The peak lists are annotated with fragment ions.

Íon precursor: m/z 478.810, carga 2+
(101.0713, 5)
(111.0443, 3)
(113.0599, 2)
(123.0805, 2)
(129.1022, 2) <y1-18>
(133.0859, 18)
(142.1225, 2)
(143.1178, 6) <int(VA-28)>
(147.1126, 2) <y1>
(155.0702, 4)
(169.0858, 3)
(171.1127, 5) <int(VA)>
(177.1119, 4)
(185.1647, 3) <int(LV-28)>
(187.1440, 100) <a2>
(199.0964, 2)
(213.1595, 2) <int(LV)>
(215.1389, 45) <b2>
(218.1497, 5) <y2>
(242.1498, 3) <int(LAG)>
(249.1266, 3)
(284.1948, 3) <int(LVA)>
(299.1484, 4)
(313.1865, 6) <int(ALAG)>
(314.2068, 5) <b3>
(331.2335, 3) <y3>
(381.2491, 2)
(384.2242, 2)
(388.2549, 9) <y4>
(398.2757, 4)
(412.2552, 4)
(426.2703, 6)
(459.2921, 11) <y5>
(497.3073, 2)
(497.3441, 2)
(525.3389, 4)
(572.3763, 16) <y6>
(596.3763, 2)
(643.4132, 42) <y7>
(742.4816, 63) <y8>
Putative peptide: TLVALAGLAK 0.99
Mods: none; Chemical formula: C44H81N11O12; Calculated mass: 955.6066 Da; Explained intensity: 81%; Bond coverage: 8 of 9; Protein: Calponin-3 (CNN3, Q15417); Stretches of unproven order: T1-L2

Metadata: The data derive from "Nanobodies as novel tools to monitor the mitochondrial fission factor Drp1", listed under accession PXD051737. Taxon: Homo sapiens. Recorded for this sample: strain: U2OS; material: cell lysate pull-down (bound fraction); extract: nanotrap immunoprecipitation. The protease used was trypsin. Instrument: Q Exactive HF. Fragments with a clear isotope pattern were recalculated as singly charged ions.